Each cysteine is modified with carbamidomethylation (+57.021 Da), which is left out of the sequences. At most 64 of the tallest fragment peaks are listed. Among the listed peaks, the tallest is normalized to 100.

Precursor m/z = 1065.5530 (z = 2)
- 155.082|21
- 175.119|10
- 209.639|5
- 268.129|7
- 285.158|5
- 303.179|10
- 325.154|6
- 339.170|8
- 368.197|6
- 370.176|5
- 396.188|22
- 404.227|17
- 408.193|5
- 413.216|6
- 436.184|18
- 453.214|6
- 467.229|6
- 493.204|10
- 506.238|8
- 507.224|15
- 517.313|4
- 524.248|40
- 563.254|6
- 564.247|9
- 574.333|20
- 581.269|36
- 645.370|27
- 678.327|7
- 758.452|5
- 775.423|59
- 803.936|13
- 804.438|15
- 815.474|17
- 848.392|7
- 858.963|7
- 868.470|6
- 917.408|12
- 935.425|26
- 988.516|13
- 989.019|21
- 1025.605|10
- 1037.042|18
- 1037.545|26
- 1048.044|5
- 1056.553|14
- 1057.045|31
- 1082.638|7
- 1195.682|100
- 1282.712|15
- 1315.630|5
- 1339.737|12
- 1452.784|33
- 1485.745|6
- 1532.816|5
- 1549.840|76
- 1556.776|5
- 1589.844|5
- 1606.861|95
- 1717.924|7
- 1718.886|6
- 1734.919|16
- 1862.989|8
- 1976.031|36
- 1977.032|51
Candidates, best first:
1. GPP[Oxidation]GAQGPP[Oxidation]GSP[Oxidation]GPLGIAGLTGAR: probable
Modified residues: oxidation on P3, oxidation on P9 and oxidation on P12; Chemical formula: C91H148N28O31; Precursor mass error: +2.3 ppm; Bonds covered: 21 of 23; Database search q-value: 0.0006; Species: Mus musculus; Neutral mass: 2129.091 Da
Fragment annotation: {"1195.68": "y13", "1606.86": "y18", "1549.84": "y17", "775.42": "y17(2+)", "1977.03": "y22 iso1", "524.25": "b6", "581.27": "b7", "1976.03": "y22", "1452.78": "y16", "1057.05": "precursor-NH3(2+)", "645.37": "y7", "1037.55": "y23(2+) iso1", "935.43": "b11", "396.19": "b5", "155.08": "b2", "989.02": "y22(2+) iso1", "574.33": "y6", "1037.04": "y23(2+)", "815.47": "y9", "404.23": "y4", "1734.92": "y19", "1282.71": "y14", "804.44": "y18(2+) iso1", "507.22": "b6-NH3", "1056.55": "precursor-H2O(2+)", "988.52": "y22(2+)", "803.94": "y18(2+)", "917.41": "b11-H2O", "1339.74": "y15", "175.12": "y1", "303.18": "y3", "1025.61": "y11", "564.25": "b7-NH3", "1862.99": "y21", "506.24": "b6-H2O", "339.17": "int(PP[Oxidation]GA)", "858.96": "y19-H2O(2+)", "268.13": "b3", "1082.64": "y12", "848.39": "b10", "678.33": "b8", "1485.75": "b17", "563.25": "b7-H2O", "368.20": "a5", "325.15": "b4", "467.23": "int(PP[Oxidation]GAQ)", "758.45": "y8", "1532.82": "y17-NH3", "1315.63": "b15", "1589.84": "y18-NH3", "1556.78": "b18", "370.18": "int(P[Oxidation]GAQ)", "517.31": "y5"}

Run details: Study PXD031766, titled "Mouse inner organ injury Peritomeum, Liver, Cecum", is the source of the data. Species sampled: Mus musculus. Experimental condition: strain: C57BL/6J; genotype: wild type; material: peritoneum; site: original labeled patch; treatment: surface matrix labeling with NHS-biotin and distant injury; time: 24 hours post injury; extract: streptavidin pulldown of biotin-labeled matrix. Proteins were proteolysed with trypsin. The spectra come from Q Exactive HF, and fragmentation was by HCD.